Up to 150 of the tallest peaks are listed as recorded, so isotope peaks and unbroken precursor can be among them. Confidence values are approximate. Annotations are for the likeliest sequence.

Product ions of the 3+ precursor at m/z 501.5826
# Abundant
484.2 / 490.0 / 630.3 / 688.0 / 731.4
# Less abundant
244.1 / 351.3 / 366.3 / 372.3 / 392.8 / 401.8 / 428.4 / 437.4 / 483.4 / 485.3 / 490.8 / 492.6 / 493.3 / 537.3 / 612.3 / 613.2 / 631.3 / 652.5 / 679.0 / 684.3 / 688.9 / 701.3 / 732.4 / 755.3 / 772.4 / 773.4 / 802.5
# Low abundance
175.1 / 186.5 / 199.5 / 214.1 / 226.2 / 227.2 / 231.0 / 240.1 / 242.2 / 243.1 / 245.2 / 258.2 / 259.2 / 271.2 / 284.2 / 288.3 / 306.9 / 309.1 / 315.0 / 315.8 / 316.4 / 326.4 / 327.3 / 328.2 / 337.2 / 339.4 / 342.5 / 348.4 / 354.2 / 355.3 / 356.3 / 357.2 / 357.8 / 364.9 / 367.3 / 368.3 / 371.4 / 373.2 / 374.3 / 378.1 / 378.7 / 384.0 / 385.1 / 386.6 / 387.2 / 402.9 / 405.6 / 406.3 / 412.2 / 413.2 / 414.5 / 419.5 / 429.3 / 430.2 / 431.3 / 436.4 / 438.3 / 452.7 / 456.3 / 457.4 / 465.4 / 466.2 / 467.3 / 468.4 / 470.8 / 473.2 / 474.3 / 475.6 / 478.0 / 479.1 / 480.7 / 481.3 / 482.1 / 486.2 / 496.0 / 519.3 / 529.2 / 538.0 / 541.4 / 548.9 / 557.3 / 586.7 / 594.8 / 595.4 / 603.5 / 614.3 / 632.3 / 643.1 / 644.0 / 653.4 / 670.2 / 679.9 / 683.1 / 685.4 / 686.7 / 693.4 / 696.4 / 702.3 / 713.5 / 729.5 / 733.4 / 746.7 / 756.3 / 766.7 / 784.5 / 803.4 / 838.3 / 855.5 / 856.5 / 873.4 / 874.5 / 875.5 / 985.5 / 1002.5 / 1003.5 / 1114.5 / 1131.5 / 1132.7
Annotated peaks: 244.1 is y2; 372.3 is y3; 731.4 is y6; 366.3 is y6++; 802.5 is y7; 401.8 is y7++; 537.3 is y10++; 594.8 is y11++; 652.5 is y12++; 688.0 is y13++; 701.3 is b7; 351.3 is b7++; 772.4 is b8; 1131.5 is b11; 226.2 is y2-H2O; 483.4 is y4-H2O; 412.2 is b4-H2O; 484.2 is b5-NH3; 613.2 is b6-NH3; 684.3 is b7-NH3; 428.4 is b9-H2O++ or y8-H2O++; 437.4 is y8++ or b9++; 679.0 is b13++ or y13-H2O++; 373.2 is y3 isotope; 485.3 is b5-NH3 isotope; 614.3 is b6-NH3 isotope; 685.4 is b7-NH3 isotope; 702.3 is b7 isotope; 732.4 is y6 isotope; 773.4 is b8 isotope; 803.4 is y7 isotope
Shortlist:
1. KADDAEAATEEKPK - 0.99
Modifications: none; Theoretical neutral mass: 1501.7260 Da; Bonds covered: 8 of 13; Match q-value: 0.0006; Protein: Trigger factor (tig, A0A1M6FL79); Position in protein: 464-477; Observed mass: 1501.726 Da; Residues whose order the peaks leave open: A5-A7, T9-E11, P13-K14

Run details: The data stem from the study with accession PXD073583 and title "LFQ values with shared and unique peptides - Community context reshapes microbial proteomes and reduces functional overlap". Conditions of this sample: medium: YCFA medium. The digest was prepared with trypsin. Fragmentation type: CID. Fragment m/z values are accurate only to about 0.5.